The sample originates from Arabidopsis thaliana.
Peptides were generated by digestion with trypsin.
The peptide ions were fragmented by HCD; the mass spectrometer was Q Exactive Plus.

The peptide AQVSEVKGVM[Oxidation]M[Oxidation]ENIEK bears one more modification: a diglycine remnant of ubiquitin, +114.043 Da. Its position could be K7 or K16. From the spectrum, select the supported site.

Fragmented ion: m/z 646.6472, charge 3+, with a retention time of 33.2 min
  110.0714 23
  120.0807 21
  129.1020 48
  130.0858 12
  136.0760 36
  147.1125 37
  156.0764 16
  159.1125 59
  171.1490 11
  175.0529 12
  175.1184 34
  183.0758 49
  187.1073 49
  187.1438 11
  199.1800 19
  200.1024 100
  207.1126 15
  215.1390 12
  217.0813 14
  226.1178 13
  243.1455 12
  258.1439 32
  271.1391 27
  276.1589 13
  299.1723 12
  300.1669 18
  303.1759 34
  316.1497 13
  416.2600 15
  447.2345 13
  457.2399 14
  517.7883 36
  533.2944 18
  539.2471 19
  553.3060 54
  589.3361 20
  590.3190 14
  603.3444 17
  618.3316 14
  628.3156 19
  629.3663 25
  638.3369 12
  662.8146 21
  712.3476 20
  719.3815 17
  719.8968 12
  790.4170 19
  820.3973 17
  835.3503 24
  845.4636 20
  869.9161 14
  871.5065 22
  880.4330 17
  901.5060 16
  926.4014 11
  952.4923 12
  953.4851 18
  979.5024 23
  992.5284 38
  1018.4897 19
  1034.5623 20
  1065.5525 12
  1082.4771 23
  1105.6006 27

The peptide is AQVSEVK[GG]GVM[Oxidation]M[Oxidation]ENIEK; the site is K7. Judged by y1 at 147.1125, b8^2 at 457.2399 and y9 at 1082.4771, the fit is to K7 and not to K16.

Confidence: 99%
Annotation: b2 200.1024 | b2-17 183.0758 | y1-18 129.1020 | y1 147.1125 | y2-18 258.1439 | y9 1082.4771 | y10^2 662.8146 | y11^2 712.3476 | y9-64 1018.4897 | y13^2 820.3973 | y14^2 869.9161 | b8^2 457.2399 | VSE internal 316.1497 | y2 276.1589 | y1-17 130.0858 | b3 299.1723 | y7 926.4014